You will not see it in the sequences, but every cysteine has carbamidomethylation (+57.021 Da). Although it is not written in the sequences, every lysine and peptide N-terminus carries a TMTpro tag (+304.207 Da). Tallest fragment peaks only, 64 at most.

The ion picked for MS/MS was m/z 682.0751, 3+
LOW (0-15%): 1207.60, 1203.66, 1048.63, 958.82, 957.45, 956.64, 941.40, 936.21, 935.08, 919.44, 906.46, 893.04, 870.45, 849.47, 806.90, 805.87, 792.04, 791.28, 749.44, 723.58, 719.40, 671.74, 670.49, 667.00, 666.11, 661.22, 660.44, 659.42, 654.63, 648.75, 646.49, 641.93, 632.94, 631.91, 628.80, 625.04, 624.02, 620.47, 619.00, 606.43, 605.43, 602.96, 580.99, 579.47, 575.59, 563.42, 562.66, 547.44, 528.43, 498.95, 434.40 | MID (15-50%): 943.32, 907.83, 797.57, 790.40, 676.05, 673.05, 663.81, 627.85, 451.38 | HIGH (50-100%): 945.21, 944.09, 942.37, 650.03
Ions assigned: 451.38 y1 +K | 498.95 y3^2+ +LK | 627.85 y5^2+ +EE | 749.44 y7^2+ +QD | 805.87 y8^2+ +I | 547.44 b2 +EI | 790.40 b4 +QD | 919.44 b5 +E | 1048.63 b6 +E | 791.28 b4 M+1
Call: EIQDEELKK
Confidence in the match: 0.99
Elemental formula: C72[13C]21H157N15[15N]6O28; Calculated monoisotopic mass: 2043.2034 Da; Share of listed intensity explained: 14%; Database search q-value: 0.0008; Protein match: AP-5 complex subunit zeta-1 (AP5Z1, O43299); Residues: 15-23; Species: Homo sapiens

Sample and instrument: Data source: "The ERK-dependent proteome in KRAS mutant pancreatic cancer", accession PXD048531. The sample was prepared from Homo sapiens. Conditions of this sample: material: cultured cells; health: pancreatic ductal adenocarcinoma (KRAS mutant); extract: total peptides (global proteome); multiplexed conditions: SCH772984 1 uM vs vehicle (DMSO), 1 h and 24 h; fraction: 15. Proteins were subjected to digestion with trypsin. Fragmentation by CID; spectra measured on Orbitrap Fusion Lumos. MS2 resolution: low (0.5 m/z tolerance).